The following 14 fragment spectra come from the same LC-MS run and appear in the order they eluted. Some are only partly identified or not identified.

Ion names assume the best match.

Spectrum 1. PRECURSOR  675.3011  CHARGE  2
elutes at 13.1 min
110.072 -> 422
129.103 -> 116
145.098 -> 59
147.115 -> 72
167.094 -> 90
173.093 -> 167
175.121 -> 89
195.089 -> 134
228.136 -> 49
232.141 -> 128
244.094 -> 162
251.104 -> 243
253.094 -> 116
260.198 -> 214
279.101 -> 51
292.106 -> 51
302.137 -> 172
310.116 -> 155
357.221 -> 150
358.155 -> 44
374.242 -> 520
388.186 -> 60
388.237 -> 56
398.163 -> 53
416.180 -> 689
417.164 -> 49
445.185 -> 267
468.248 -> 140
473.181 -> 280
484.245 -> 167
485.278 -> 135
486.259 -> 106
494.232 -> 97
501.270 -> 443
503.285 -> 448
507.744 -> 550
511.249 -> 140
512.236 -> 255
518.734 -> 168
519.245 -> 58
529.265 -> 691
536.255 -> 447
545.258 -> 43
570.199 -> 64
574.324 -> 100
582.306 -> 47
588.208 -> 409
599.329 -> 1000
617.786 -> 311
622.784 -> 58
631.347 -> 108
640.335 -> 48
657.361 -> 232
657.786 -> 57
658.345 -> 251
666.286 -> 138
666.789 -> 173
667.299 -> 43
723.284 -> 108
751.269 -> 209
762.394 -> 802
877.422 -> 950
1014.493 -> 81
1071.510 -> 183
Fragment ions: 110.07 H immonium | 167.09 internal GH-CO | 175.12 y1 | 195.09 internal GH | 232.14 y2 | 251.10 a2 | 253.09 internal HD | 279.10 b2 | 310.12 internal GHD | 358.16 internal YGH | 388.24 y4 | 445.19 a4 | 473.18 b4 | 507.74 y9^2 | 536.26 y10^2 | 570.20 b5-H2O | 582.31 y6-NH3 | 588.21 b5 | 599.33 y6 | 617.79 y11^2 | 666.79 p-NH3^2 | 751.27 b6 | 762.39 y7 | 877.42 y8 | 1014.49 y9 | 1071.51 y10
Match: DYGHDYPNGVGR
Confidence: 99%
Monoisotopic mass: 1348.5796 Da

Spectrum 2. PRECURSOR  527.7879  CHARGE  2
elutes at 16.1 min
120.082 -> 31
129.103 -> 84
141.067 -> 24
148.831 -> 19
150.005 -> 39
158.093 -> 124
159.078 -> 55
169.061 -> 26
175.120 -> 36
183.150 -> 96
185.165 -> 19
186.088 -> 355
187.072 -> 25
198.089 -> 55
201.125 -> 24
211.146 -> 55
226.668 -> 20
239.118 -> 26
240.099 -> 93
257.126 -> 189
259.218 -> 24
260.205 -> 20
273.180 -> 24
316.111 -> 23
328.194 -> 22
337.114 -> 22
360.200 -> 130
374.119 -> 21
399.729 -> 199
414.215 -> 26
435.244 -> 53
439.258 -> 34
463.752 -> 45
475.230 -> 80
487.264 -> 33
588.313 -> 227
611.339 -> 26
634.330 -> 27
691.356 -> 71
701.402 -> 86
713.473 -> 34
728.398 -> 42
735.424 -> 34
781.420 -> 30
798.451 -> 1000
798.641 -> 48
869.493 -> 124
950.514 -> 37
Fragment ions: 158.09 a2 | 159.08 internal DA-CO | 169.06 b2-NH3 | 175.12 y1 | 183.15 internal PI-CO | 186.09 b2 | 187.07 internal DA | 211.15 internal PI | 239.12 b3-H2O | 240.10 b3-NH3 | 257.13 b3 | 360.20 y4 | 399.73 y8^2 | 435.24 y9^2 | 439.26 internal PILD | 475.23 y5 | 588.31 y6 | 701.40 y7 | 781.42 y8-NH3 | 798.45 y8 | 869.49 y9
Match: NAAPILDAGGR
Confidence: 99%
Monoisotopic mass: 1053.5567 Da

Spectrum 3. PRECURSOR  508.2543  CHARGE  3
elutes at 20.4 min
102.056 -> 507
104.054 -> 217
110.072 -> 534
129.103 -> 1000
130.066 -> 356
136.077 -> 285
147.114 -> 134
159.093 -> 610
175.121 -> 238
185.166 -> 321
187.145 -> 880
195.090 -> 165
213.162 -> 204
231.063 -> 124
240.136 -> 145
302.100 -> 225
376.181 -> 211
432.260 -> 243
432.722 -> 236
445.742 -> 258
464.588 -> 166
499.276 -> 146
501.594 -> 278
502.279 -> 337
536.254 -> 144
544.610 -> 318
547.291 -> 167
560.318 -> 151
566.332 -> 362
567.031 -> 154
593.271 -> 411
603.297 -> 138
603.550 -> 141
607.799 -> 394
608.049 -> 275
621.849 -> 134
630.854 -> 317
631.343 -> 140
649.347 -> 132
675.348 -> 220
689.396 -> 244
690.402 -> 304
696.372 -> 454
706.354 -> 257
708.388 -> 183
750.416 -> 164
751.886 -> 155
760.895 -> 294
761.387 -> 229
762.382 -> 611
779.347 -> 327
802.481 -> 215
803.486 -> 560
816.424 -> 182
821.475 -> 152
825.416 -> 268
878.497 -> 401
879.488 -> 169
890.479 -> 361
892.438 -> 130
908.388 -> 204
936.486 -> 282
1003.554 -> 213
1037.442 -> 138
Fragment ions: 102.06 E immonium | 129.10 y1-H2O | 147.11 y1 | 187.15 a2 | 750.42 y7 | 936.49 y9
Match: TLDDAAGEAFDKAAK
Confidence: 60%

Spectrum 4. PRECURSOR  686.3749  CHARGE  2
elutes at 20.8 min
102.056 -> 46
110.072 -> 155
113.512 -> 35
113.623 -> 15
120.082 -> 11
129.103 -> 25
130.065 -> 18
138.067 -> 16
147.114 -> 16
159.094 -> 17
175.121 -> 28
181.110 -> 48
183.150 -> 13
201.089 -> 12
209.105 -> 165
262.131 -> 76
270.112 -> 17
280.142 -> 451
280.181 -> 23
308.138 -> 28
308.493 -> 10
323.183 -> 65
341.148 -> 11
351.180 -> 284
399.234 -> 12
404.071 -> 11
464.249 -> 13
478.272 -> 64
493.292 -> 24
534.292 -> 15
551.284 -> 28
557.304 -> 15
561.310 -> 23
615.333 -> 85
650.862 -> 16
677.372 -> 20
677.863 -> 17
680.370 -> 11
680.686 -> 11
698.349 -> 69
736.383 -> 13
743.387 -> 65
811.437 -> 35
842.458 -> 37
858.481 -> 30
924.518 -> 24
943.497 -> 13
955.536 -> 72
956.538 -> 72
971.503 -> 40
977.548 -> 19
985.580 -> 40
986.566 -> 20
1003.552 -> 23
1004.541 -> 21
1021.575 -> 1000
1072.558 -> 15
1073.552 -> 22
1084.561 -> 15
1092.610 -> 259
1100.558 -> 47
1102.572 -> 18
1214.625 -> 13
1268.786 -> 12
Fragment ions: 110.07 H immonium | 120.08 F immonium | 175.12 y1 | 181.11 internal AH-CO | 209.11 internal AH | 262.13 b3-H2O | 280.14 b3 | 323.18 a4 | 351.18 b4 | 464.25 y4 | 551.28 y5 | 561.31 b6 | 615.33 y11^2 | 650.86 y12^2 | 677.37 p-H2O^2 | 677.86 p-NH3^2 | 698.35 y6 | 811.44 y7 | 924.52 y8 | 1003.55 y9-H2O | 1004.54 y9-NH3 | 1021.58 y9 | 1092.61 y10
Match: AAHAPLLFSTTSR
Confidence: 99%
Monoisotopic mass: 1370.7306 Da

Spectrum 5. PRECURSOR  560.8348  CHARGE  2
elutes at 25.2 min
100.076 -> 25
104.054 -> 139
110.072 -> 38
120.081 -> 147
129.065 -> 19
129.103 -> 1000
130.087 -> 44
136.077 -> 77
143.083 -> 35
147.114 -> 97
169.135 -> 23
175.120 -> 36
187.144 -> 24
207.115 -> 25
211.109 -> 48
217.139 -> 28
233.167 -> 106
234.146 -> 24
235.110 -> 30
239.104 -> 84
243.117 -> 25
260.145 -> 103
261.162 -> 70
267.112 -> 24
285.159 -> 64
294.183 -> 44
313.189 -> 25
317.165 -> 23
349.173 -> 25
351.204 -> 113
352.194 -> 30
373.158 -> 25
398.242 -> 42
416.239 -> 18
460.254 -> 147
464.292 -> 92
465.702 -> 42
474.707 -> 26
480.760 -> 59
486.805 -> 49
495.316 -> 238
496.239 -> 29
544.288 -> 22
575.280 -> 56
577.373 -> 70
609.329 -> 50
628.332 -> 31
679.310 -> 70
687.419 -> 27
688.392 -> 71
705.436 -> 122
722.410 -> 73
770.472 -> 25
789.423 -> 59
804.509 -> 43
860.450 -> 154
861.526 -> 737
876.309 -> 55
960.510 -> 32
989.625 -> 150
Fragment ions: 104.05 M immonium | 120.08 F immonium | 129.10 y1-H2O | 130.09 y1-NH3 | 147.11 y1 | 243.12 b2-NH3 | 260.15 b2 | 285.16 internal GVQ | 294.18 y2 | 317.17 b3 | 351.20 y3 | 398.24 internal GVQI | 416.24 b4 | 464.29 y4 | 486.81 y9-NH3^2 | 495.32 y9^2 | 544.29 b5 | 577.37 y5 | 688.39 y6-NH3 | 705.44 y6 | 770.47 b7 | 804.51 y7 | 861.53 y8 | 989.63 y9
Match: MKGVQILGFK
Confidence: 99%
Monoisotopic mass: 1119.6474 Da
Probable second peptide in the scan: LFATLDPTSR, 2+, precursor 560.81. Ions: 175.12 y1 | 261.16 b2 | 460.25 y4 | 575.28 y5 | 789.42 y7 | 860.45 y8

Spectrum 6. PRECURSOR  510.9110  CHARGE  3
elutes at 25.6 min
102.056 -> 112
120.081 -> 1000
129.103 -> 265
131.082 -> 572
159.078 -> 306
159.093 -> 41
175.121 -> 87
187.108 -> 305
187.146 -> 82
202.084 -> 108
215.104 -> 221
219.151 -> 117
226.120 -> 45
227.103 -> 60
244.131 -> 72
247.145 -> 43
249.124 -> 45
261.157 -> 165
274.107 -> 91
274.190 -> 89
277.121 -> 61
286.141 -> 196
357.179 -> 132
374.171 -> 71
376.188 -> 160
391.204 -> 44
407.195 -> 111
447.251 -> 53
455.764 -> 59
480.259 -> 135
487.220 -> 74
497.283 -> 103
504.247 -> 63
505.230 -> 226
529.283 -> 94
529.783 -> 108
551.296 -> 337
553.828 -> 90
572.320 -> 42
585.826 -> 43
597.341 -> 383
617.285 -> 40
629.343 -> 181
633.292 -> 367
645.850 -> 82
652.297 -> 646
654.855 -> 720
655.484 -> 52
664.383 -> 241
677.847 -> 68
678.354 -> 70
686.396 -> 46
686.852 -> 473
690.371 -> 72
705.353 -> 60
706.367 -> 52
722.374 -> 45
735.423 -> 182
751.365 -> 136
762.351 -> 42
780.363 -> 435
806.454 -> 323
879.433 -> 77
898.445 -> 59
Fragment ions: 102.06 E immonium | 120.08 F immonium | 129.10 y1-H2O | 131.08 y2^2 | 226.12 b2-H2O | 227.10 b2-NH3 | 244.13 b2 | 261.16 y2 | 374.17 internal PEF | 376.19 y3 | 407.20 b3 | 487.22 b4-NH3 | 504.25 b4 | 505.23 y4 | 633.29 b5 | 652.30 y5 | 751.37 y6 | 762.35 b6-H2O | 780.36 b6 | 879.43 b7 | 898.45 y7
Match: KDYPEFVFEDNK
Confidence: 99%
Monoisotopic mass: 1529.7038 Da

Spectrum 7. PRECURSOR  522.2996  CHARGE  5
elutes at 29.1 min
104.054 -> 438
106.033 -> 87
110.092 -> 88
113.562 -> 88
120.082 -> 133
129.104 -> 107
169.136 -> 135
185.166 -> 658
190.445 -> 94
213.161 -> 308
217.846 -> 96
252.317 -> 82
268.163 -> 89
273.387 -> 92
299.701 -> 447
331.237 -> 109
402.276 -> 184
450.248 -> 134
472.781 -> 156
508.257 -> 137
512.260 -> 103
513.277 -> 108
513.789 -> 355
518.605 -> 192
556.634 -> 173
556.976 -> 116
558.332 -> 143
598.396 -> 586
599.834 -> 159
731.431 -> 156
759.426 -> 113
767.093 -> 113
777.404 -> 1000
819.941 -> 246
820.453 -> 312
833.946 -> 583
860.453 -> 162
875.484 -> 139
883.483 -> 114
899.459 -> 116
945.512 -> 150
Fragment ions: 104.05 M immonium | 120.08 F immonium | 129.10 y1-H2O | 185.17 a2 | 213.16 b2 | 299.70 y6^2 | 331.24 y3 | 402.28 y4 | 513.28 b10-NH3^2 | 598.40 y6 | 883.48 b16^2
Match: LVPAEADKAFHRPYLGIMPVAALK
Confidence: 60%

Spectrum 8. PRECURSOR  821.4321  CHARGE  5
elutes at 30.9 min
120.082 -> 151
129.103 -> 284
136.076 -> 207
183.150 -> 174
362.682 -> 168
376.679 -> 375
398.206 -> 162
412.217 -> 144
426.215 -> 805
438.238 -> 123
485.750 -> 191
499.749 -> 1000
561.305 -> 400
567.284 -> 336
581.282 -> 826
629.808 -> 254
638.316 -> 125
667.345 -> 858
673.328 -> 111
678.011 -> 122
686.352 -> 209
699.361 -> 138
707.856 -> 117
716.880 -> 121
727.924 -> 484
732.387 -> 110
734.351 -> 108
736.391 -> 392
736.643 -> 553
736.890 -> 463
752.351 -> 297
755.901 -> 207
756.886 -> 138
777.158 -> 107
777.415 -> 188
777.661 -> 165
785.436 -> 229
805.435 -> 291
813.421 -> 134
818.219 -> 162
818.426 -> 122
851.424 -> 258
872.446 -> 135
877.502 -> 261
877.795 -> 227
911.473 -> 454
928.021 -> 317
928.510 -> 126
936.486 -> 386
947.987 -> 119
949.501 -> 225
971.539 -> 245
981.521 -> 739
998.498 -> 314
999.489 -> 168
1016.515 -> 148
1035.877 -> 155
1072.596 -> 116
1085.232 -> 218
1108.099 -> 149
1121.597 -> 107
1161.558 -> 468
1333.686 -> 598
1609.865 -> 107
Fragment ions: 120.08 F immonium | 129.10 y1-H2O | 136.08 Y immonium | 376.68 b7^2 | 398.21 internal PDGK | 426.22 b8^2 | 438.24 y4 | 499.75 b9^2 | 561.31 y12^2 | 567.28 y5 | 581.28 b10^2 | 629.81 b11^2 | 638.32 y6 | 667.35 y14^2 | 678.01 y20^3 | 686.35 b12^2 | 716.88 y15^2 | 752.35 b7 | 851.42 b8 | 872.45 b16^2 | 877.80 y26^3 | 911.47 y27^3 | 936.49 y10 | 947.99 y19^2 | 981.52 y29^3 | 998.50 b9 | 1016.52 y20^2 | 1035.88 y30^3 | 1121.60 y12 | 1161.56 b10 | 1333.69 y14
Match: GATHFTHVFYPLTGLTAEKHDSFLVPDGKGGAIAEFSGK
Confidence: 90%
Monoisotopic mass: 4102.0589 Da

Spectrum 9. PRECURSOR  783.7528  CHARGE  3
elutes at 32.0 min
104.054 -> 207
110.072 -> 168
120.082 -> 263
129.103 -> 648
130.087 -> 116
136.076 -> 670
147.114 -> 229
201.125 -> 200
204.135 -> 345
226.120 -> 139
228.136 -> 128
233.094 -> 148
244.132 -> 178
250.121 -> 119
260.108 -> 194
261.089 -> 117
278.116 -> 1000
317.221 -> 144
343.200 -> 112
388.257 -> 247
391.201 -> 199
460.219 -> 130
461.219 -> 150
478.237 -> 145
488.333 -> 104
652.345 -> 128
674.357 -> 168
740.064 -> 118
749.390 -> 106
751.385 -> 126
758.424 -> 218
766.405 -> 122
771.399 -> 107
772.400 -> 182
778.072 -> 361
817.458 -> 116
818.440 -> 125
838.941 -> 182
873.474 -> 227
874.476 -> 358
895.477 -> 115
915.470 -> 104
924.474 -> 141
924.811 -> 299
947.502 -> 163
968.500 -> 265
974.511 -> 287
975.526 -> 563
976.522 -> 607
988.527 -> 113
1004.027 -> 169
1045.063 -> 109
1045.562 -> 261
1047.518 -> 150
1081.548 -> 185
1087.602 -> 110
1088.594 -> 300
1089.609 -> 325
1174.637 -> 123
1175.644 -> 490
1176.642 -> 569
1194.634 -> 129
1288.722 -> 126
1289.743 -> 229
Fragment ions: 110.07 H immonium | 129.10 y1-H2O | 130.09 y1-NH3 | 147.11 y1 | 226.12 b2-H2O | 244.13 b2 | 317.22 y3 | 343.20 b3 | 758.42 y7 | 778.07 p-NH3^3 | 873.47 y16-H2O^2 | 895.48 y8 | 915.47 b17-NH3^2 | 1004.03 y18^2 | 1081.55 y10 | 1194.63 y11
Match: DKVNEQVQTILDAHTGPWGIK
Confidence: 90%
Monoisotopic mass: 2348.2125 Da
Probable second peptide in the scan: YNLSLTGDDVVALGK, 2+, precursor 782.92. Ions: 204.14 y2 | 278.12 b2 | 388.26 y4 | 391.20 b3 | 478.24 b4 | 749.39 b7 | 1087.60 y11 | 1174.64 y12

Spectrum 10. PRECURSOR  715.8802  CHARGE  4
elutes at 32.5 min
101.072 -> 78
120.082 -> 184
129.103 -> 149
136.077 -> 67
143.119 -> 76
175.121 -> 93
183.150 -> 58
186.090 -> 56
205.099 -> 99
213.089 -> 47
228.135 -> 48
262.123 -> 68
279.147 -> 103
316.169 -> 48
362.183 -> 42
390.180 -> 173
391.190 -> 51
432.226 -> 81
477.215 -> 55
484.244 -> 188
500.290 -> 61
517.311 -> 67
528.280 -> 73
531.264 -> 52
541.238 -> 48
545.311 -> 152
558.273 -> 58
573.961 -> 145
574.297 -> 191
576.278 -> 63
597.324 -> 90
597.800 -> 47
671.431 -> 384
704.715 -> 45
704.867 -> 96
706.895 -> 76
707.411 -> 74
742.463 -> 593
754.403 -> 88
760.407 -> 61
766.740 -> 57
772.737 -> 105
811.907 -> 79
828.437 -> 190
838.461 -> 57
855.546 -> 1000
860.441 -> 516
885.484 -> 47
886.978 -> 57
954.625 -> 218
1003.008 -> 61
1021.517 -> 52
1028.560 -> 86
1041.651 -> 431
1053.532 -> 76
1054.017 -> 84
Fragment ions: 120.08 F immonium | 129.10 y1-H2O | 143.12 a2 | 432.23 b4 | 484.24 internal PLTGD | 528.28 b5-NH3 | 545.31 b5 | 573.96 y16^3 | 574.30 y16^3 13C | 704.87 y13^2 | 754.40 y14^2 | 772.74 y22^3 | 811.91 y15^2 | 828.44 y16-CH4SO^2 | 860.44 y16^2 | 1003.01 y19^2 | 1028.56 b10 | 1053.53 y20^2
Match: LGFNIPLTGDIPDVGESSKNAAEM[+15.9949]LKK
Confidence: 90%
Monoisotopic mass: 2859.4688 Da
Probable second peptide in the scan: FGGQSVLAGNILVR, 2+, precursor 715.92. Ions: 175.12 y1 | 205.10 b2 | 262.12 b3 | 390.18 b4 | 477.22 b5 | 671.43 y6 | 742.46 y7 | 760.41 b8 | 855.55 y8 | 1041.65 y10

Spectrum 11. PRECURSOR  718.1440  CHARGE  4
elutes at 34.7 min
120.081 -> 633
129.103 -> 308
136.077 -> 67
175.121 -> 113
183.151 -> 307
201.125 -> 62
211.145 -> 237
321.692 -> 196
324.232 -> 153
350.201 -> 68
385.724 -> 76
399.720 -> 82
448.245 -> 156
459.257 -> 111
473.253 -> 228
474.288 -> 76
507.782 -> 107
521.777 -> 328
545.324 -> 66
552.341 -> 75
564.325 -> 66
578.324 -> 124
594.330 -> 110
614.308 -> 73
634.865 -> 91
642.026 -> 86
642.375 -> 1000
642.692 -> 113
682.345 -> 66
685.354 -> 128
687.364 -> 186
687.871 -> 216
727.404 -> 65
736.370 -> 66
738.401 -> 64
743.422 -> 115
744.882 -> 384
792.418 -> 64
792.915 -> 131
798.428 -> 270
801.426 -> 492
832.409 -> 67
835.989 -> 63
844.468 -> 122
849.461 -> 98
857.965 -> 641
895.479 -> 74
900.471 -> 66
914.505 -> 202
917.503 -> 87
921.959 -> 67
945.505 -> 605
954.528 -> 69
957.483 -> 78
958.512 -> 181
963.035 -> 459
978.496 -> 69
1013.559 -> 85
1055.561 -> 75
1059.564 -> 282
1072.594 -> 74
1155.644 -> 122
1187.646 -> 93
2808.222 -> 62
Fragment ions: 120.08 F immonium | 175.12 y1 | 183.15 internal PI-CO | 211.15 internal PI | 321.69 y5^2 | 324.23 internal PIL | 399.72 b7^2 | 473.25 b8^2 | 474.29 y3 | 521.78 b9^2 | 545.32 y4 | 552.34 internal PILLD | 578.32 b10^2 | 594.33 y10^2 | 614.31 b5 | 634.87 b11^2 | 642.38 y5 | 687.36 y12^2 | 687.87 y12^2 13C | 727.40 b6 | 736.37 y13-NH3^2 | 743.42 y6 | 744.88 y13^2 | 792.42 y14-H2O^2 | 792.92 y14-NH3^2 | 798.43 b7 | 801.43 y14^2 | 844.47 y7 | 849.46 y15-NH3^2 | 857.97 y15^2 | 914.51 y16^2 | 917.50 a8 | 945.51 b8 | 954.53 y17-NH3^2 | 958.51 y8 | 963.04 y17^2 | 1013.56 b18^2 | 1055.56 b19-NH3^2 | 1059.56 y9 | 1155.64 b10 | 1187.65 y10
Match: KHSNFIAFPILLDGEKTNTTPALWR
Confidence: 99%
Monoisotopic mass: 2868.5286 Da

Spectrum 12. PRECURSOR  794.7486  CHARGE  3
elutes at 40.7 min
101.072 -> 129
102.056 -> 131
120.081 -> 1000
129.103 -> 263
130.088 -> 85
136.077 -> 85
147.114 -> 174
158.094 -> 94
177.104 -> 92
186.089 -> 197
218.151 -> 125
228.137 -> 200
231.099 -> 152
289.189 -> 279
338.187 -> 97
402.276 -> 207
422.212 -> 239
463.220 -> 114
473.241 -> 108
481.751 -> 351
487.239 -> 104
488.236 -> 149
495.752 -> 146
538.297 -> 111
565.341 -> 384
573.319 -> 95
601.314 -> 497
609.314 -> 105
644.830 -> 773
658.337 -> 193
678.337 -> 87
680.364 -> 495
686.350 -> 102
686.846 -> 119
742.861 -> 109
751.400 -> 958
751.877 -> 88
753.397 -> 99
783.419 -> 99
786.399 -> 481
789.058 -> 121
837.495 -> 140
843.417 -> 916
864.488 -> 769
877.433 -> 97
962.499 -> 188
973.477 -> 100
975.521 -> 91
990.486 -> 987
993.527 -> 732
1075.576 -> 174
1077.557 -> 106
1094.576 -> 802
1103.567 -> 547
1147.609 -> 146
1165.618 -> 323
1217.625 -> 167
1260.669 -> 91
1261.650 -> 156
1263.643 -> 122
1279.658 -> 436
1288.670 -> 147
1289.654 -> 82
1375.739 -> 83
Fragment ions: 101.07 Q immonium | 102.06 E immonium | 120.08 F immonium | 129.10 y1-H2O | 130.09 y1-NH3 | 136.08 Y immonium | 147.11 y1 | 158.09 internal GQ-CO | 186.09 internal GQ | 218.15 y2 | 228.14 internal LN | 231.10 internal TE | 289.19 y3 | 402.28 y4 | 422.21 b8^2 | 463.22 internal LADY | 487.24 b9-NH3^2 | 488.24 b4 | 495.75 b9^2 | 565.34 y5 | 573.32 a5 | 601.31 b5 | 609.31 b11^2 | 644.83 b12^2 | 658.34 b6 | 680.36 y6 | 686.35 b13-H2O^2 | 686.85 b13-NH3^2 | 751.40 y7 | 786.40 b7 | 789.06 p-NH3^3 | 843.42 b8 | 864.49 y8 | 962.50 a9 | 973.48 b9-NH3 | 975.52 y9-H2O | 990.49 b9 | 993.53 y9 | 1075.58 a10 | 1077.56 y10-NH3 | 1094.58 y10 | 1103.57 b10 | 1147.61 y11-H2O | 1165.62 y11 | 1217.63 b11 | 1261.65 y12-H2O | 1279.66 y12 | 1288.67 b12 | 1375.74 y13-NH3
Match: MREALGQGFLNATELADYLAAK
Confidence: 99%
Monoisotopic mass: 2381.2049 Da

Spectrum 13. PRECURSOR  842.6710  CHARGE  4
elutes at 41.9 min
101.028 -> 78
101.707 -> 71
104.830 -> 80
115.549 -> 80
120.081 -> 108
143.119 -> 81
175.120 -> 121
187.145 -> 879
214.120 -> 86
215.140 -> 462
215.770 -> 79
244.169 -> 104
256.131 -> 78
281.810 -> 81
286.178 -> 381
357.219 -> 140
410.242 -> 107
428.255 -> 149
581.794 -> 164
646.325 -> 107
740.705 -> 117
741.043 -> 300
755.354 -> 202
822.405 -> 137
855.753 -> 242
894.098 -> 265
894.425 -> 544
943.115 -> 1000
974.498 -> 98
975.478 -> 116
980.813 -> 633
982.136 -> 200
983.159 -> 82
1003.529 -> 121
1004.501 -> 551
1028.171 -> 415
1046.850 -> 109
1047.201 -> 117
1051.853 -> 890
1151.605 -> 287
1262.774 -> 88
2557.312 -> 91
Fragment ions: 120.08 F immonium | 175.12 y1 | 187.15 a2 | 214.12 internal AAA | 215.14 b2 | 286.18 b3 | 357.22 b4 | 410.24 b5-H2O | 428.26 b5 | 581.79 y9^2 | 646.33 y10^2 | 740.71 y18^3 | 741.04 y18^3 13C | 755.35 y12^2 | 855.75 y21^3 | 894.10 y22^3 | 894.43 y22^3 13C | 943.12 y23^3 | 980.81 y24^3 | 1004.50 y25^3 | 1028.17 y26^3 | 1051.85 y27^3
Match: TLAAALFDTEDNIVRLDMSEYMERHTVAR
Confidence: 90%
Monoisotopic mass: 3366.6337 Da

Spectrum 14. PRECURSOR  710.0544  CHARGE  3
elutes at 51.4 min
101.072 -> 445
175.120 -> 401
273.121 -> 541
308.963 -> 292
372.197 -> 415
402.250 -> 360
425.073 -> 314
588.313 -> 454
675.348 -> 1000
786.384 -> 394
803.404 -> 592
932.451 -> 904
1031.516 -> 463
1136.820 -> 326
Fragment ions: 101.07 Q immonium | 175.12 y1 | 273.12 b3 | 402.25 y3 | 588.31 y5 | 675.35 y6 | 786.38 y7-NH3 | 803.40 y7 | 932.45 y8 | 1031.52 y9
Match: SGQVLGEIVTIVEQSADQVR
Confidence: 90%
Monoisotopic mass: 2127.1172 Da

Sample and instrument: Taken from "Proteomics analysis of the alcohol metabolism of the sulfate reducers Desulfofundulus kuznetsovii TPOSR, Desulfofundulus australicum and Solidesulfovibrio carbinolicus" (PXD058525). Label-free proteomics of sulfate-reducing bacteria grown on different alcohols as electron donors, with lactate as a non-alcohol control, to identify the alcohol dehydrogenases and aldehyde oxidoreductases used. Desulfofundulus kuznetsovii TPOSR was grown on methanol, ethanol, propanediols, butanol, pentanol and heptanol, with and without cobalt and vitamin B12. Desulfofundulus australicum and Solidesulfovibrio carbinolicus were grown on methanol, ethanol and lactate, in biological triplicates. Conditions of this sample: material: cells; genotype: wild type; treatment: electron donor: ethanol; dose: 20 mM; medium: sulfate basal medium with cobalt and vitamin B12; time: mid-exponential phase. Protease: trypsin. Peptides were fragmented with HCD and the spectra were recorded on Orbitrap Exploris 480.